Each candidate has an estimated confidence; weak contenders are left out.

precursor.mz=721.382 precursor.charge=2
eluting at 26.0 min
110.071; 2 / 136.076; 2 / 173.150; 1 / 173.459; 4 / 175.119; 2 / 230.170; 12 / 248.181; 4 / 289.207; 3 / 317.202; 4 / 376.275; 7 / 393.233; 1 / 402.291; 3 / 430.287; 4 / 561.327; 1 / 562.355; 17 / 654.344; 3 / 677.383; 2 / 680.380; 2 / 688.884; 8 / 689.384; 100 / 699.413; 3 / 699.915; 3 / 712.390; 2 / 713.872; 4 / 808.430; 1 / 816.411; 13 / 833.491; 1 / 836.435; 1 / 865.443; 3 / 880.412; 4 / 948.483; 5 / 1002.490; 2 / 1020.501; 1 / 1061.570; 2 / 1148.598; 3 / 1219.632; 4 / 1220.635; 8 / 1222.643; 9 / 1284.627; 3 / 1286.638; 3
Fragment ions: 376.275 [y1+]; 562.355 [y2+]; 677.383 [y3+]; 808.430 [y4+]; 865.443 [y5+]; 317.202 [b1+]; 430.287 [b2+]; 880.412 [b6+]; 948.483 [y6-CH4SO+]; 1061.570 [y7-CH4SO+]; 816.411 [b6-CH4SO+]; 1002.490 [b7-CH4SO+]; 289.207 [a1+]; 402.291 [a2+]; 689.384 [precursor-CH4SO++]; 230.170 [tag ion]
Peptide: [+229.1629]-SLM[+15.9949]GMDWK[+229.1629] - 80%; or [+229.1629]-SLMGM[+15.9949]DWK[+229.1629] - 15%
Protein match: Probable serine carboxypeptidase CPVL (CPVL, Q9H3G5)

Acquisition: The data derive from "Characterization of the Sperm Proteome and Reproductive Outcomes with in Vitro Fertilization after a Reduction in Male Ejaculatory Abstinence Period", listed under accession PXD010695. The biological source of the sample is Homo sapiens. Conditions of this sample: material: sperm from semen; clinical group: normal. Proteins were cut into peptides with trypsin. For these measurements the instrument was Orbitrap Fusion and fragmentation was done by HCD.